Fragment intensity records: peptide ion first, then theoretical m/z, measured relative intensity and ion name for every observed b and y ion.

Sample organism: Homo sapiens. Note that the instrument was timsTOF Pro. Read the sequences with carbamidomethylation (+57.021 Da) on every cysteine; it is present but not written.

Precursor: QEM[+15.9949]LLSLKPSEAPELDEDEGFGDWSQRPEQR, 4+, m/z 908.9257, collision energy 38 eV
405.144|61 b3
518.228|61 b4
543.776|65 y8++
631.312|61 b5
796.366|8 y13++
813.433|67 y6
853.880|100 y14++
1032.456|67 y17++
1145.504|80 y19++

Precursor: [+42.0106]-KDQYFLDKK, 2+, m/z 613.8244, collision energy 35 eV
286.140|100 b2
390.235|89 y3
414.198|87 b3
503.319|82 y4
650.387|77 y5
724.330|21 b5
813.451|97 y6
941.509|47 y7
1056.536|52 y8

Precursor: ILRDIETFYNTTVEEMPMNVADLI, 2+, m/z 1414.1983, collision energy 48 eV
498.303|20 b4
530.318|25 y5
611.388|34 b5
644.361|17 y6
740.430|33 b6
775.402|25 y7
841.478|23 b7
872.455|100 y8
988.546|6 b8
1003.495|22 y9
1132.538|18 y10
1151.609|41 b9
1261.580|30 y11
1265.652|17 b10
1360.649|22 y12
1366.700|22 b11
1467.748|13 b12
1566.816|22 b13

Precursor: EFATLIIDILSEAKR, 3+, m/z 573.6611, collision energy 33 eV
562.287|55 b5
579.348|100 y10++
590.326|90 y5
703.410|32 y6
816.494|70 y7
931.521|51 y8
1044.605|44 y9
1157.689|90 y10

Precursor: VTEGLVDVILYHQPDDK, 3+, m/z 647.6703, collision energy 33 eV
262.140|58 y2
474.219|83 y4
500.271|52 b5
508.246|100 y8++
599.340|19 b6
602.278|58 y5
614.322|10 y10++
671.836|65 y11++
714.367|44 b7
721.370|65 y12++
734.396|34 b13++
739.337|35 y6
777.912|65 y13++
806.422|64 y14++
870.944|59 y15++
902.400|52 y7
921.468|40 y16++
1015.484|48 y8
1128.568|38 y9
1227.637|48 y10
1342.664|33 y11

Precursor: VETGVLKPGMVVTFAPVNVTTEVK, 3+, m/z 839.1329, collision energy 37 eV
229.118|5 b2
246.181|2 y2
330.166|3 b3
375.224|2 y3
387.187|4 b4
395.719|1 y7++
441.258|1 b9++
445.253|1 y8++
476.271|4 y4
486.256|9 b5
493.779|27 y9++
506.778|3 b10++
529.298|8 y10++
556.313|4 b11++
577.319|5 y5
599.340|6 b6
602.832|2 y11++
605.847|4 b12++
653.356|5 y12++
656.371|11 b13++
676.388|4 y6
702.890|2 y13++
727.435|9 b7
729.905|3 b14++
752.424|1 y14++
765.423|4 b15++
790.430|8 y7
813.950|1 b16++
817.945|1 y15++
824.488|1 b8
846.455|1 y16++
863.484|1 b17++
881.509|2 b9
889.499|4 y8
894.982|3 y17++
920.505|2 b18++
959.029|1 y18++
970.040|2 b19++
986.552|100 y9
1012.550|6 b10
1015.571|3 y19++
1057.589|21 y10
1065.106|1 y20++
1093.616|3 y21++
1111.618|10 b11
1135.609|1 b22++
1144.140|6 y22++
1204.657|9 y11
1208.661|1 y23++
1210.686|6 b12
1305.705|6 y12
1311.734|3 b13
1404.773|2 y13
1458.802|1 b14
1503.842|1 y14
1529.840|4 b15

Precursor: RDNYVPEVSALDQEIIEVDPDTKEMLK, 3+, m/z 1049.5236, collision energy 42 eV
487.241|44 b8++
530.757|84 b9++
648.310|73 b5
745.363|57 b6
765.908|100 y13++
808.881|63 b14++
865.423|58 b15++
921.965|84 b16++
961.502|57 y8
973.474|30 b8
1093.534|59 b19++

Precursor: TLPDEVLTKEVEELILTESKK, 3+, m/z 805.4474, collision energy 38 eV
362.240|49 y3
563.803|100 b10++
592.330|69 y5
595.337|64 y10++
655.330|48 b6
677.859|7 b12++
705.414|23 y6
742.380|51 b13++
768.414|47 b7
773.440|55 y13++
818.498|62 y7
823.964|53 y14++
880.506|71 y15++
994.562|56 y17++
1052.075|88 y18++
1060.625|19 y9
1100.602|48 y19++
1126.599|38 b10
1189.667|49 y10

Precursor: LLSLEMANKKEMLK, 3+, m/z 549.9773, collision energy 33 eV
520.280|97 y4
611.320|100 y10++
648.375|80 y5
751.409|63 b13++
872.455|42 b8
890.513|100 y7
1000.550|32 b9
1092.590|59 y9

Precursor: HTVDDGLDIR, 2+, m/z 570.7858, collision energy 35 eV
239.114|35 b2
288.203|43 y2
338.182|46 b3
453.209|38 b4
568.236|24 b5
573.336|50 y5
625.258|39 b6
688.362|81 y6
738.342|24 b7
803.389|41 y7
853.369|59 b8
902.458|100 y8
1003.505|68 y9

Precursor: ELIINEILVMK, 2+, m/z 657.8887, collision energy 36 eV
356.218|90 b3
377.222|83 y3
490.306|100 y4
583.345|41 b5
603.390|77 y5
732.432|93 y6
846.475|22 y7
959.559|40 y8
1072.643|54 y9